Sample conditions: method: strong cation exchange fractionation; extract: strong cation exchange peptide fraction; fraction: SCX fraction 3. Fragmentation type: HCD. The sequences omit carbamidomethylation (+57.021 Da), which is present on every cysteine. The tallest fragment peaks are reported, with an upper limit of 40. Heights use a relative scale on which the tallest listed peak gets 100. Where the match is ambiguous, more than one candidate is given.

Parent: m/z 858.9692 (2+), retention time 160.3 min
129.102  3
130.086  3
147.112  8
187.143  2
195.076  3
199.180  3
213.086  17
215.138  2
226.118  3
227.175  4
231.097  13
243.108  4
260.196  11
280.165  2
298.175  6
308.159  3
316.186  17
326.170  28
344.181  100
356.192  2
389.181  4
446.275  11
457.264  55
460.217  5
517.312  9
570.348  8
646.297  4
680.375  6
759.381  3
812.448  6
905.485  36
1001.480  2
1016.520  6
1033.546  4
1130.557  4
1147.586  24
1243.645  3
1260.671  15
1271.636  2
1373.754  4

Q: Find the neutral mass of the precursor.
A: By the relation M = (m/z − 1.00728) × 2, M is 1715.924 Da.

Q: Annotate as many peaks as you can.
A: 147.112: y(1), 260.196: y(2), 446.275: y(3), 517.312: y(4), 680.375: y(5), 905.485: y(7), 1033.546: y(8), 1147.586: y(9), 1260.671: y(10), 1373.754: y(11), 231.097: b(2), 344.181: b(3), 457.264: b(4), 570.348: b(5), 812.448: b(7), 129.102: y(1)-H2O, 130.086: y(1)-NH3, 1016.520: y(8)-NH3, 1130.557: y(9)-NH3, 1243.645: y(10)-NH3, 213.086: b(2)-H2O, 326.170: b(3)-H2O, 316.186: a(3), 187.143: TL-CO internal, 199.180: LL-CO internal, 215.138: TL internal, 226.118: QP internal, 227.175: LL internal, 243.108: NQ internal, 356.192: INQ internal, 389.181: PQY internal, 460.217: PQYA internal, 646.297: PQYAW internal, 759.381: PQYAWL internal

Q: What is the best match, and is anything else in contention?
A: [Acetyl]-STLLINQPQYAWLK
ID confidence: 99%
Could also be: none in contention

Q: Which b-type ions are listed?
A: b2, b3, b4, b5 and b7.

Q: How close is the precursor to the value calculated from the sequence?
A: The error is -0.5 ppm relative to the theoretical m/z of 858.9696.

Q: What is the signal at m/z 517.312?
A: m/z 517.312 is identified as y(4), representing the last 4 residues (AWLK), charge 1+.

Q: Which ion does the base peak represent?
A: The ion b(3) accounts for m/z 344.181: the first 3 residues (STL), charge 1+.